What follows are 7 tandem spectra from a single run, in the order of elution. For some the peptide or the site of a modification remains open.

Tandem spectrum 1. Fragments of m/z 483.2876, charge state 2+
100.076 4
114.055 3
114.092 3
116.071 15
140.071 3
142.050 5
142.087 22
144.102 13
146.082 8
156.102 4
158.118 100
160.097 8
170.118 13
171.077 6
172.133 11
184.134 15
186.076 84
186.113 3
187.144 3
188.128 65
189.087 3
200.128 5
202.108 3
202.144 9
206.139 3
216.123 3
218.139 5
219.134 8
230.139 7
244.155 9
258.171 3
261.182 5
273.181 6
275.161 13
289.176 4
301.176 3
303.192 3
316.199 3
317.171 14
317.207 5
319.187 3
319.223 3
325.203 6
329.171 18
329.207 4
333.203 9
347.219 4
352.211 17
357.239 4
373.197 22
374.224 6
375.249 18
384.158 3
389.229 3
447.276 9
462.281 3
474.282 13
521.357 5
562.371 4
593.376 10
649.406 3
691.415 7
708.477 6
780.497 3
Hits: none found

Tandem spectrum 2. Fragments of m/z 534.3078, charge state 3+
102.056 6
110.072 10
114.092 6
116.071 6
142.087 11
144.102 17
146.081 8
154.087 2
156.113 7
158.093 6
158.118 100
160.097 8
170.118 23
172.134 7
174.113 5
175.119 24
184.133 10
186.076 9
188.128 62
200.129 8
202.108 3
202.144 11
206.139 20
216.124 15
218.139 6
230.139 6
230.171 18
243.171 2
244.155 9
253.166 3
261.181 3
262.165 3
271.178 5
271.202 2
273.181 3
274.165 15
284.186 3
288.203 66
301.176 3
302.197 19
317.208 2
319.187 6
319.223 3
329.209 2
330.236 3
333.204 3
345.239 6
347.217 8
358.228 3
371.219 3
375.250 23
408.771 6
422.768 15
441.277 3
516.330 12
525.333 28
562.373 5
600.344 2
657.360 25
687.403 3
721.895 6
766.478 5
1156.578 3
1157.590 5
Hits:
1. [+229.1629]-QK[+229.1629]EPQEDLR	45%
Peak labels:
ion	m/z
Imm-E	102.06
y1-NH3	158.09
y1	175.12
cleaved tag	230.17
y2-NH3	271.18
y2	288.20
a1	330.24
b1	358.23
b3++	422.77
b7++	657.36

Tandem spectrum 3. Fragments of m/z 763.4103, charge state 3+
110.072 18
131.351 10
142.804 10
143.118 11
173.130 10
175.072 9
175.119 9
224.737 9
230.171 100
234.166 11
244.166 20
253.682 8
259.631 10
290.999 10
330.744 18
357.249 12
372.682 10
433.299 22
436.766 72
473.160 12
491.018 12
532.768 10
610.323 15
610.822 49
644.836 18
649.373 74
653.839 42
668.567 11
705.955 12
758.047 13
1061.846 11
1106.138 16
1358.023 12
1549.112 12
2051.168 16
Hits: no peptide assigned

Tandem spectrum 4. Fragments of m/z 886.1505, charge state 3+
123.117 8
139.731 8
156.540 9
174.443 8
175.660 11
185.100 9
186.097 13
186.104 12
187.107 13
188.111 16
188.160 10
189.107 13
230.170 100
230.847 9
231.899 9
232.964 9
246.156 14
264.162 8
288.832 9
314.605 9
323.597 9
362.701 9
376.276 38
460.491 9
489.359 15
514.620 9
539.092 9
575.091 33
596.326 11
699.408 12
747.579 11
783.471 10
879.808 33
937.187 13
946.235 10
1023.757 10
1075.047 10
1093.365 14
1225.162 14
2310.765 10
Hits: unknown

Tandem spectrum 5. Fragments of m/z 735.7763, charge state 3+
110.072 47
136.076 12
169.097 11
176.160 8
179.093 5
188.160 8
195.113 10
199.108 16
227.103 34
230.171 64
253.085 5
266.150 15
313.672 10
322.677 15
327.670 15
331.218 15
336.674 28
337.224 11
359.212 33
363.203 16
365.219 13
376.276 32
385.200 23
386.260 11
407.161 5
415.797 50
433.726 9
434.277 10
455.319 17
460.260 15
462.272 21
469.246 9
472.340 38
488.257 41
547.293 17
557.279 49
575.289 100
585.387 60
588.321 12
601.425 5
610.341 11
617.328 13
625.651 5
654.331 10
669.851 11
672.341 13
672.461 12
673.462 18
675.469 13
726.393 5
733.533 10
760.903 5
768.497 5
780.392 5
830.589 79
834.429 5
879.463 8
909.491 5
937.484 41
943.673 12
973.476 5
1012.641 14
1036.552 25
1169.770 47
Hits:
1. [+229.1629]-EESPPPAVPEIPK[+229.1629]K[+229.1629]	99%
Formula: C93[13C]12H172N19[15N]3O28
Calculated monoisotopic mass: 2204.3025 Da
Precursor mass error: +2.1 ppm
Explained intensity: 70%
Protein's organism: Mus musculus
Peak labels:
ion	m/z
PA internal	169.10
PP internal	195.11
PE-CO internal	199.11
PE internal	227.10
cleaved tag	230.17
PPA internal	266.15
a1	331.22
b1	359.21
PPPA internal	363.20
PPAV internal	365.22
y1	376.28
y3++	415.80
PK[+229.1629] internal	455.32
a2	460.26
PPPAV internal	462.27
y4++	472.34
b2	488.26
a3	547.29
b3-H2O	557.28
b3	575.29
y6++	585.39
b4-H2O	654.33
b4	672.34
y2	733.53
y3	830.59
a7	909.49
b7	937.48
y4	943.67
b8	1036.55
y6	1169.77

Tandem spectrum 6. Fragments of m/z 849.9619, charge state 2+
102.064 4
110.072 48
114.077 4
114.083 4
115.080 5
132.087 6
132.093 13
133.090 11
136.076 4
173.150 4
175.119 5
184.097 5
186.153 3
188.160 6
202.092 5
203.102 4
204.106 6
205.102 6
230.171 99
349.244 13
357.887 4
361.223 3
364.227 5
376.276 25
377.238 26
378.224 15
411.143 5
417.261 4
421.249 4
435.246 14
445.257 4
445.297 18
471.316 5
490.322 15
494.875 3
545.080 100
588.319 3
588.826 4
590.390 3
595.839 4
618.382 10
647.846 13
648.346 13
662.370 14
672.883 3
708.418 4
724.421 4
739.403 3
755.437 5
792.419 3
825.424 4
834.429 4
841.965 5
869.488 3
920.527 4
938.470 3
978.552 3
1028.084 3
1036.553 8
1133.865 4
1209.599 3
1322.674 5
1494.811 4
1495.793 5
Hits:
1. [+229.1629]-FIGDYEPNTGK[+229.1629]	98%
Formula: C72[13C]8H121N15[15N]2O23
Calculated monoisotopic mass: 1697.9030 Da
Precursor mass error: +3.7 ppm
Explained intensity: 32%
Protein's organism: Mus musculus
Peak labels:
ion	m/z
Imm-Y	136.08
cleaved tag	230.17
a1	349.24
y1	376.28
b1	377.24
b2	490.32
b4	662.37
b5	825.42
y9	1209.60
y10	1322.67

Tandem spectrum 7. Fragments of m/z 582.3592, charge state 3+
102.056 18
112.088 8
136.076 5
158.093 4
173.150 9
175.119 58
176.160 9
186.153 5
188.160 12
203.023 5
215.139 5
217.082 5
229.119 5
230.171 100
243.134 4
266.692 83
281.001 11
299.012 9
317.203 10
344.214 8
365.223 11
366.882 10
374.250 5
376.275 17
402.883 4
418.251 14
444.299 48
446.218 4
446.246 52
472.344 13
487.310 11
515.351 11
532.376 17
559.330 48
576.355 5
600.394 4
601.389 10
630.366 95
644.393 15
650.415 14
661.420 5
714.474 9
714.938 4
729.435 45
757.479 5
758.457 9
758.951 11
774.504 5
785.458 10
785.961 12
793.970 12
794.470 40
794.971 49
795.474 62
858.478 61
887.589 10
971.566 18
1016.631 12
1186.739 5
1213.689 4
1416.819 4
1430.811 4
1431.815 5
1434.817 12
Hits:
1. [+229.1629]-VSLAEEIEK[+229.1629]LR	98%
Formula: C72[13C]8H139N17[15N]2O23
Calculated monoisotopic mass: 1744.0500 Da
Precursor mass error: +3.3 ppm
Explained intensity: 34%
Protein's organism: Mus musculus
Peak labels:
ion	m/z
Imm-E	102.06
Imm-R-NH3	112.09
y1-NH3	158.09
y1	175.12
cleaved tag	230.17
y5++	444.30
parent-H2O+++	576.36
b4	600.39
b5	729.44
y4-NH3	757.48
y4	774.50
b6	858.48
y5	887.59
b7	971.57
y6	1016.63
y10	1416.82

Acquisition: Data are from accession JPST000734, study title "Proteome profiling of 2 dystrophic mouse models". Organism of origin: Mus musculus. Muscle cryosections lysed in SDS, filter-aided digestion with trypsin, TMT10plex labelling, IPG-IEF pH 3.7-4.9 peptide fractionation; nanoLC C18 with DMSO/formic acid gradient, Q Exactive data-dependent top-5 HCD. Experimental condition: strain: C57BL/6 background; material: tibialis anterior muscle; health: mixed: healthy and Duchenne muscular dystrophy models; time: 80 weeks of age; multiplexed genotypes: wild type, mdx, mdx52 (3 mice each); fraction: IEF fraction 65. Peptides were produced with trypsin as the protease. The mass spectrometer used was Q Exactive, with HCD as the fragmentation method.